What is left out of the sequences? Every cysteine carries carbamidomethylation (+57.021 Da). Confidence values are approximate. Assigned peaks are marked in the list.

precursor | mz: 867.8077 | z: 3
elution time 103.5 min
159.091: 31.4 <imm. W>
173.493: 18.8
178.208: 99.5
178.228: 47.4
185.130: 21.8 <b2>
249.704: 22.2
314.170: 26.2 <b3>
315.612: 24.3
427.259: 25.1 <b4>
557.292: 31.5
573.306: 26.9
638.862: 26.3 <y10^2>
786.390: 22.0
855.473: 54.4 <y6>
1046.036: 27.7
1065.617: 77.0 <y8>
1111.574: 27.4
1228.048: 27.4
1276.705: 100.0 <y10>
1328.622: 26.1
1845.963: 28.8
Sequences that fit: {"IAEIIK[GG]EDLWPNPLQYYLLR": "90%"}
Modifications: a diglycine remnant of ubiquitin on K6
Chemical formula: C123H189N29O33
Precursor mass error: +0.4 ppm
Share of listed intensity explained: 46%
Cleavages seen: 6 of 19
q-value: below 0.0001
Residues the ladder does not order: I1-A2, I5-W10, P11-N12, P13-L14, Q15-R20

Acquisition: Origin (species): Homo sapiens. Conditions of this sample: strain: HEK293T; material: cells; genotype: mysterin RING finger mutant (H4014N) overexpression; extract: K-ε-GG ubiquitin remnant peptide enrichment. Cleavage enzyme: trypsin. Acquisition: HCD on Orbitrap Fusion Lumos.